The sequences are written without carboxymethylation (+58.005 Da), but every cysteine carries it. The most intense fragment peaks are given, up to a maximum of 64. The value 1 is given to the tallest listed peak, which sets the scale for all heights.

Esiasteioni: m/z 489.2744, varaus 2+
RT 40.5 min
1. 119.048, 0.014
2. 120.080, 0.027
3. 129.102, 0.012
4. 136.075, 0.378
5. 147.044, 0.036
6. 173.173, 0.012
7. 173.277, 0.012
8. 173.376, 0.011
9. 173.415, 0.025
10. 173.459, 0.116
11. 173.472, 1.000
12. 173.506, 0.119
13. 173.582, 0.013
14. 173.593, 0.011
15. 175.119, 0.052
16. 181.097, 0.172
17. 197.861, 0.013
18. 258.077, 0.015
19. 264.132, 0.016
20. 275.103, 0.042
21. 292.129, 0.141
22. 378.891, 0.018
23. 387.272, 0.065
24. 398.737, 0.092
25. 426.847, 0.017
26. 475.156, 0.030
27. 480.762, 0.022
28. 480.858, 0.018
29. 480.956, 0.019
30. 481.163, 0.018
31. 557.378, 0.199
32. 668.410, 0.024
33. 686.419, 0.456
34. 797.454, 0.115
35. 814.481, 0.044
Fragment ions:
136.075: Y immonium
175.119: y1
264.132: a2
275.103: b2-17
292.129: b2
387.272: y3
398.737: y7-18(2+)
480.762: precursor-17(2+)
557.378: y5
668.410: y6-18
686.419: y6
797.454: y7-17
814.481: y7
Proposed peptides:
- YQEGILVR, firm, 99%
Modifications: none; Monoisotopic mass: 976.5342 Da; Precursor error: +0.1 ppm; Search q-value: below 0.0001; Neutral mass: 976.534 Da; Order not fixed by the main ion series: G4-I5, L6-V7

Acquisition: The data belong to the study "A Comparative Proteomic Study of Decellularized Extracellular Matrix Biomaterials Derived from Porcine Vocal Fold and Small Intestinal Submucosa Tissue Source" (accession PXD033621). The sample originates from Sus scrofa. Conditions of this sample: material: vocal fold; treatment: native (not decellularized). Peptides were generated by digestion with trypsin. Recorded on Orbitrap Fusion.